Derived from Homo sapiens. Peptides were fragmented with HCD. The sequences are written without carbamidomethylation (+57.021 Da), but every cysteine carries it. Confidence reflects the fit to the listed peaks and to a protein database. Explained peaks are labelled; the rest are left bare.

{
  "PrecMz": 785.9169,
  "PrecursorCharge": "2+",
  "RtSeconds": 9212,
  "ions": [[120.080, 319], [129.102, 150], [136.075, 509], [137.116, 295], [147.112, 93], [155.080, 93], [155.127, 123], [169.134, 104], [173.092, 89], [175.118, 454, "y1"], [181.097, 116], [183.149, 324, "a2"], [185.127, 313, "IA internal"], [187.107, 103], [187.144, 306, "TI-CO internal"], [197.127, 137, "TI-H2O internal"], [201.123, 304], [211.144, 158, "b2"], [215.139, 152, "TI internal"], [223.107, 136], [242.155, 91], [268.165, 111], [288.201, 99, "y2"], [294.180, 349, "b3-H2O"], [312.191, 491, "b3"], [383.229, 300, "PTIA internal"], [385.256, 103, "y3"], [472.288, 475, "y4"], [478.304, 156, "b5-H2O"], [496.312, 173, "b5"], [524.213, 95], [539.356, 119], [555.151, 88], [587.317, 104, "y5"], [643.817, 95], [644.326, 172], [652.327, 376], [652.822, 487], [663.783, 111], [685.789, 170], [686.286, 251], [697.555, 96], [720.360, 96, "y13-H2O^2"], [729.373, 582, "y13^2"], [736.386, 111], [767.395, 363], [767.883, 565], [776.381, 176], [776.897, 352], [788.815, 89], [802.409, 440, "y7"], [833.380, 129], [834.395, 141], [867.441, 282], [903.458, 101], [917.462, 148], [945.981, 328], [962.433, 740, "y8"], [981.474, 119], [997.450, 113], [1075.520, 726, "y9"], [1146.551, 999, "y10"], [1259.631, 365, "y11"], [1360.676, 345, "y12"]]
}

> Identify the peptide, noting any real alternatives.
LPTIALCNTDSPLR - 99%

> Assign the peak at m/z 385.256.
The ion y3 gives the peak at m/z 385.256; it corresponds to the last 3 residues (PLR), charge 1+.